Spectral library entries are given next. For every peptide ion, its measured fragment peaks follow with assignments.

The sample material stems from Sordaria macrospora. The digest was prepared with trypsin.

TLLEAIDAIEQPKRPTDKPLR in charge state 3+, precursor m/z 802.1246
175.1170 55 y(1)
187.1439 680 a(2)
199.1808 11 int LL-CO
215.1388 674 b(2)
227.1756 14 int LL
243.1340 142 int LE
268.1642 14
283.2009 16
301.7904 32
310.2101 15 b(3)-H2O
314.1705 164 int LEA
328.2223 111 b(3)
356.2196 17 int LLE
397.2081 49
399.2598 18
427.2547 16 int LLEA
429.2701 12 a(4)
439.2524 22 b(4)-H2O
457.2654 106 b(4)
500.2295 15
500.3091 31 a(5)
510.2934 75 b(5)-H2O
513.3505 729 y(4)
528.2987 99 b(5)
542.2792 13
644.3329 16
650.3684 23
668.8947 12
714.3580 24
731.0828 29
733.4196 57
789.4597 63 y(13)++
789.9708 88
823.4318 11
825.4785 113
827.4593 14
873.9746 17 y(15)-NH3++
882.9929 365
974.5538 145 y(17)++
975.0531 491
975.5424 123
1030.5608 71 y(18)-NH3++
1078.1001 18
1087.5968 25
1095.6238 33 y(19)++
1096.1113 576
1136.6094 65
1207.7225 44 y(10)
1251.6152 65
1252.6421 86
1335.7827 104 y(11)
1364.6975 26
1365.7266 42
1435.7405 22
1436.7300 69
1464.8282 139 y(12)
1564.7847 96
1648.9462 373 y(14)
1677.8865 32
1678.8616 95
1763.9750 564 y(15)
1877.0551 673 y(16)
1880.1366 18
2077.1387 999 y(18)
Confidence: 99%

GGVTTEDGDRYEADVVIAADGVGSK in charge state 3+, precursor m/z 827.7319
173.1281 81 int VT-CO
183.1120 70 int VT-H2O
183.1496 49
185.0919 64 int TT-H2O
185.1645 73
201.1232 94 int VT
203.1017 43 int TT
214.1185 134 b(3)
228.1342 40
234.1452 58 y(2)
282.1438 37
291.1658 257 y(3)
297.1545 86 b(4)-H2O
314.1349 39
315.1663 193 b(4)
390.2329 50 y(4)
398.2029 79 b(5)-H2O
399.2705 50
447.2552 459 y(5)
509.2330 52
527.2465 58 b(6)-H2O
562.2804 245 y(6)
586.3217 120
633.3201 565 y(7)
704.3552 965 y(8)
724.3986 76
783.8412 88
807.3181 114
817.4413 999 y(9)
824.3718 67 b(16)-NH3++
862.4639 38
911.9464 103
916.5070 555 y(10)
922.3511 235
949.5395 91
950.5308 98
999.9727 80
1015.5721 115 y(11)
1018.4882 68
1021.4076 47
1033.9895 178
1051.3912 169
1075.5139 151 y(21)-NH3++
1084.5137 247
1130.5961 68 y(12)
1135.0361 160
1135.5194 85
1152.4454 112
1197.5645 61
1201.6252 42 y(13)
1253.4856 241
1280.5315 53 b(12)
1350.5869 36
1351.5613 59 b(13)
1352.5383 127
1430.5698 61
1448.5811 60 b(14)-H2O
1466.6089 497 b(14)
1537.6766 57 a(15)
1547.6476 48 b(15)-H2O
1565.6523 69 b(15)
1566.6843 123
1664.7123 54 b(16)
1936.9159 386 y(19)
Confidence: 99%

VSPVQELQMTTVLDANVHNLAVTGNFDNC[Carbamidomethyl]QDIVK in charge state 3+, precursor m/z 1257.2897
258.1032 137
266.1497 239 b(3)-H2O
284.1600 162 b(3)
325.1870 713 int PVQ
359.2641 116 y(3)
371.1924 251 int QEL
412.2179 145 int SPVQ
454.2300 592 int PVQE
511.2884 116 b(5)
541.2615 171
567.3147 386 int PVQEL
573.2876 280
622.3215 141 b(6)-H2O
629.2775 195
640.3292 281 b(6)
654.3476 113
660.3202 128
695.3749 310 int PVQELQ
728.3497 171
731.3555 115
753.4171 197 b(7)
762.3823 136 y(6)
764.3707 123
826.4088 179
876.4247 513 y(7)
881.4684 145 b(8)
973.4698 141
991.4567 159 y(8)
1109.5652 147
1138.5293 201 y(9)
1195.9380 180
1284.6440 182
1285.6318 198
1309.5898 469 y(11)
1329.6429 166
1380.1953 236
1410.6315 999 y(12)
1501.7104 117
1509.7441 416
1510.2236 252
1510.6514 359
1511.6809 129
1523.7673 415 b(14)-H2O
1546.7317 114
1566.2615 125
1566.7656 335
1580.7367 692 y(14)
1630.7731 141
1686.8000 236
1693.8088 128 y(15)
1694.8716 143
1695.3115 120
1695.7544 145
1807.8649 306 y(16)
1809.8618 115
1943.9133 127
1944.9497 211 y(17)
1945.9174 129
2229.0649 522 y(20)
2457.1855 453 y(22)
2741.2922 137 y(25)-NH3
2890.3730 812
2983.4224 150
3000.4070 704 y(27)-NH3
Confidence: 99%

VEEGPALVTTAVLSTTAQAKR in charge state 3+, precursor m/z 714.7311
147.1100 38
158.0923 35 y(1)-NH3
159.1126 70
169.0977 31 int PA
175.1191 97 y(1)
187.1082 61
201.1237 367 a(2)
226.1188 40 int GPA
229.1179 352 b(2)
249.1599 175
253.1663 41
258.1459 40
266.1140 40
277.1548 71
282.1817 51 int PAL
309.1557 42
311.2084 40
337.1492 53
358.1609 31 b(3)
450.2316 61
567.3195 37
573.3445 45 y(5)
619.3390 308
648.3381 140
655.4119 33
672.3931 43
674.3929 153 y(6)
674.8831 54
703.3478 29
704.3383 47
723.9136 48 y(14)++
724.4196 106
743.4381 50
775.4375 123 y(7)
780.9673 55
862.4749 343 y(8)
865.0109 44
877.9460 38
890.4669 30
893.5193 96
904.4155 412
913.4609 46
941.5047 45
963.4854 40
968.4914 65
969.4910 151
975.5603 393 y(9)
1005.5017 73
1022.5342 34
1042.5947 47
1074.6279 255 y(10)
1088.5686 62
1128.6257 64 y(11)-NH3
1145.6719 91 y(11)
1152.5712 117
1173.6079 43
1238.6711 999
1242.7106 45
1246.7134 159 y(12)
1347.7628 306 y(13)
1446.8289 142 y(14)
1728.0109 94 y(17)
1914.0543 184 y(19)
1939.9796 56
Confidence: 99%

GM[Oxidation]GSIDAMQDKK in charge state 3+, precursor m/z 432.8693
98.9818 999
99.0558 14
101.0711 12 immonium Q
104.0531 67 immonium M
110.0712 18
113.0709 209
116.9948 15
124.0394 149
126.4443 15
129.1022 95 y(1)-H2O
130.0862 20 y(1)-NH3
141.0654 43 b(2)-CH4SO
145.0607 11
147.1129 53 y(1)
161.0741 90
173.1286 37
175.1191 13
188.0373 46
189.0692 16
197.6100 18
205.0648 12 b(2)
208.9532 347
210.9499 455
212.9473 56
229.1188 20
240.1340 51
257.1979 11 y(2)-H2O
275.2079 82 y(2)
320.9185 115
322.9163 88
354.1767 14
360.6902 15 y(6)++
390.2342 37 y(3)
398.2035 17 b(5)-CH4SO
414.8419 27
418.2026 20 y(7)++
426.1955 12
500.2871 26 y(4)-H2O
501.2687 54 y(4)-NH3
518.2872 59 y(4)
522.7687 21
546.7695 17 y(10)++
554.7750 14
584.2672 23 b(7)-CH4SO
626.9473 13
649.3334 62 y(5)
720.3719 38 y(6)
736.3583 18
787.3945 26
835.4048 125 y(7)
851.3914 55
Confidence: 99%

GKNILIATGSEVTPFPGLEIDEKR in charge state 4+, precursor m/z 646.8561
199.0710 19 int SE-H2O
199.1069 28 int TP
199.1808 15 int IL-CO
200.1396 22 int NI-CO
201.1239 35 int VT
217.0823 24 int SE
217.1335 124 int PF-CO
227.1736 10 int IL
228.0987 11
228.1341 25 int NI
245.1286 64 int PF
256.0925 16
268.1659 17 int PGL
300.1668 11 b(3)
303.2133 56 y(2)
341.2191 33 int NIL
346.1753 26 int TPF
357.1400 16
371.2384 29
385.2559 13 a(4)
397.2076 32 int PGLE
413.2507 31 b(4)
428.1805 19
432.2576 35 y(3)
481.3118 13
498.3386 19 a(5)
509.3052 15 b(5)-NH3
526.3363 64 b(5)
547.2832 39 y(4)
556.3777 20
597.3703 24
639.4185 77 b(6)
643.3356 11 y(5)-NH3
651.3484 12
660.3699 63 y(5)
701.8732 12
710.4534 35 b(7)
733.9398 10
789.4089 90 y(6)
867.5606 94
882.4570 10
902.4912 29 y(7)
959.5183 89 y(8)
960.5100 27
1056.5693 999 y(9)
1066.5916 19 b(11)-H2O
1084.5907 37 b(11)
1095.6809 14
1203.6411 120 y(10)
1204.6221 21
1300.6871 349 y(11)
1302.6804 13
1401.7266 149 y(12)
Confidence: 99%